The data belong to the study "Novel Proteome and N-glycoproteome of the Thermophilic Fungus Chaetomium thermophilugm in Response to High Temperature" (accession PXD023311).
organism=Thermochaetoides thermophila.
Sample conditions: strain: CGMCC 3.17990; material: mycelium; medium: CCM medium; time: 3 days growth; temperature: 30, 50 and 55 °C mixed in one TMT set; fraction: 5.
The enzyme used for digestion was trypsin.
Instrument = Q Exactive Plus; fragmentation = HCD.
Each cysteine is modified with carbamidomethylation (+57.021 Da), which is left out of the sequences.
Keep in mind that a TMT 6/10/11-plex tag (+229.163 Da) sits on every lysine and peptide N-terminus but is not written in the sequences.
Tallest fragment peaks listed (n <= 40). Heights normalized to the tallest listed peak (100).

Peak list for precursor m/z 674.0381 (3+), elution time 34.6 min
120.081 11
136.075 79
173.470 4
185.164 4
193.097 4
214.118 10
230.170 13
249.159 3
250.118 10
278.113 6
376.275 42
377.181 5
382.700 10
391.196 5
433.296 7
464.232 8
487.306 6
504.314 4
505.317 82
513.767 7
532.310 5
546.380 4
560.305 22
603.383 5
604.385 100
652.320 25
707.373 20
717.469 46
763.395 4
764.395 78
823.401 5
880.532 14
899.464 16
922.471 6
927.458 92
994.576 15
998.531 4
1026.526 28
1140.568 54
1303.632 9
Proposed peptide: CGIFGYVNYLVEK, very high, 99%
Formula: C89[13C]8H148N18[15N]2O24S; Calculated monoisotopic mass: 2019.0905 Da; Precursor error: +1.0 ppm; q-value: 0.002; Source protein: glutamine--fructose-6-phosphate transaminase (isomerizing) (CTHT_0003740, G0RZP9); Protein positions: 51-63; Taxon: Chaetomium thermophilum; Measured neutral mass: 2019.092 Da; Peptide ends: one end was not made by the enzyme; Residues the ladder does not order: C1-I3
Peaks accounted for: 120.081 -> F immonium; 136.075 -> Y immonium; 214.118 -> int(VN); 230.170 -> tag ion; 250.118 -> int(NY-CO); 278.113 -> int(NY); 376.275 -> y1+; 377.181 -> int(YVN); 391.196 -> int(NYL); 487.306 -> y2-H2O+; 505.317 -> y2+; 532.310 -> a3+; 560.305 -> b3+; 604.385 -> y3+; 707.373 -> b4+; 717.469 -> y4+; 764.395 -> b5+; 880.532 -> y5+; 899.464 -> a6+; 927.458 -> b6+; 994.576 -> y6+; 998.531 -> a7+; 1026.526 -> b7+; 1140.568 -> b8+; 1303.632 -> b9+